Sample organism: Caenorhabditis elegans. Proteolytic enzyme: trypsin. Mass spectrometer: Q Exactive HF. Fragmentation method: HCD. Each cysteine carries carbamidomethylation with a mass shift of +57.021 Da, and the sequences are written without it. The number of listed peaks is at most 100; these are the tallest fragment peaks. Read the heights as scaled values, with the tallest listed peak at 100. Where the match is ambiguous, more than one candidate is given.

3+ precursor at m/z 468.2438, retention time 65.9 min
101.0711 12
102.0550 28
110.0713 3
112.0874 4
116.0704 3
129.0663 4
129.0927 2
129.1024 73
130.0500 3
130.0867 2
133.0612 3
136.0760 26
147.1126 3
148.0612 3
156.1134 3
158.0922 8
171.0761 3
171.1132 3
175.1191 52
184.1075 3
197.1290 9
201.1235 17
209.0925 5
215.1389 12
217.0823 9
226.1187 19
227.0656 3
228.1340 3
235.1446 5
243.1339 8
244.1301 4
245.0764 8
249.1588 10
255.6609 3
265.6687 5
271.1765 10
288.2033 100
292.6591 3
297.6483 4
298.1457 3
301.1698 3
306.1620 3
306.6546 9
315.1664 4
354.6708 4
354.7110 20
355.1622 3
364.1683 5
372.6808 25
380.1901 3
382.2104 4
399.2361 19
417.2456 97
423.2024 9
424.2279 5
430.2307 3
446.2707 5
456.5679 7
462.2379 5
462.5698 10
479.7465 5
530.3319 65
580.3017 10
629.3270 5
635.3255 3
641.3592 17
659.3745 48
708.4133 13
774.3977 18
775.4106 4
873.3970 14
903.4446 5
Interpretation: DKKQEDELEIR, very high
Modified residues: none
Formula: C58H99N17O23
Intensity explained: 69%
Bonds covered: 8 of 10
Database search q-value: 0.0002
Taxon: Caenorhabditis elegans
Precursor neutral mass: 1401.710 Da
Stretches of unproven order: D1-K2, K3-Q4
Ions assigned: 175.12 = y1, 288.20 = y2, 417.25 = y3, 530.33 = y4, 265.67 = y4^2, 659.37 = y5, 774.40 = y6, 903.44 = y7, 580.30 = y9^2, 244.13 = b2, 629.33 = b5, 315.17 = b5^2, 372.68 = b6^2, 873.40 = b7, 158.09 = y1-NH3, 271.18 = y2-NH3, 399.24 = y3-H2O, 641.36 = y5-H2O, 226.12 = b2-H2O, 306.16 = b5-H2O^2, 306.65 = b5-NH3^2, 364.17 = b6-NH3^2, 462.24 = precursor-H2O^3, 462.57 = precursor-NH3^3, 215.14 = internal EL-CO, 217.08 = internal ED-CO, 227.07 = internal ED-H2O, 243.13 = internal EL, 245.08 = internal ED, 101.07 = imm(Q), 102.06 = imm(E), 112.09 = imm(R-NH3)